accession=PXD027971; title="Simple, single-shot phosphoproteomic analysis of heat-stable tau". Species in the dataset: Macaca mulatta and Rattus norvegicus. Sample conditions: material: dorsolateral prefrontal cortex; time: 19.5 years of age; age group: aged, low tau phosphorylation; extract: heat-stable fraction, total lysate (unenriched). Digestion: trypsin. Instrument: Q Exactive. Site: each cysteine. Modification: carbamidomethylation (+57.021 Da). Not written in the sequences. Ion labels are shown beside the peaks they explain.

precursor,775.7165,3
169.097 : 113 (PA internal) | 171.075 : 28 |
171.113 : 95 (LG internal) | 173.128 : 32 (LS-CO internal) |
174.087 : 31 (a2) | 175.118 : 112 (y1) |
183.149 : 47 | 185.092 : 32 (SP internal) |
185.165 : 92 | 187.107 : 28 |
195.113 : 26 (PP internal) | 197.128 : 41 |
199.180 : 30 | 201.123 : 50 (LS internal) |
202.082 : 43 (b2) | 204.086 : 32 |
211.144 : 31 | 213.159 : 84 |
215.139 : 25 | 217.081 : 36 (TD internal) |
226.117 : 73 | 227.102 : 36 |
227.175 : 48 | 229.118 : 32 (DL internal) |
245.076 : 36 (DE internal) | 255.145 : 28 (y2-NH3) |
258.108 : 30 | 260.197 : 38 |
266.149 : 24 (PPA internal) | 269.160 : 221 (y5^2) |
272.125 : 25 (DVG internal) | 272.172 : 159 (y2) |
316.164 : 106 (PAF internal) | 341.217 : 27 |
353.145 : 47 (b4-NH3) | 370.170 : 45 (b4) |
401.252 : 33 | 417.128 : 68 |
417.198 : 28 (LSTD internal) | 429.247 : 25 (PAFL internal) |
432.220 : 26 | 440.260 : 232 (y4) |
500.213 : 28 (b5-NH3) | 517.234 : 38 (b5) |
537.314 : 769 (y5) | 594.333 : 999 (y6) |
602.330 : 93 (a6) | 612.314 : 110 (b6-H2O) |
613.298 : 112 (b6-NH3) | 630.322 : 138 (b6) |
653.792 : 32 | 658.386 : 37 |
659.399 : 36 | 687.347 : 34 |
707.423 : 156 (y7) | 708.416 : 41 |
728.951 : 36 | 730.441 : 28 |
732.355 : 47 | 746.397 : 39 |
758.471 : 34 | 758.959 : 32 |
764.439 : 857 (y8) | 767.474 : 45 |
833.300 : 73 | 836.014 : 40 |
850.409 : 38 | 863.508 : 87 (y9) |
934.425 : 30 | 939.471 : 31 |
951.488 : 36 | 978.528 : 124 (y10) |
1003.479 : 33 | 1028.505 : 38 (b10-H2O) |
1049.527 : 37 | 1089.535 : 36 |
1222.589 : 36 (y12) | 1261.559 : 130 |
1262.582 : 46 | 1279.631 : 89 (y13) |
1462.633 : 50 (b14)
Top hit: NSPAFLSTDLGDEDVGLGPPAPR, probability 99%
Formula: C101H157N27O36; Calculated monoisotopic mass: 2324.1285 Da; Intensity explained: 75%; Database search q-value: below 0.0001; Neutral mass: 2324.128 Da; Order not fixed by the main ion series: N1-S2, P3-A4, S7-L10, D12-E13, P20-A21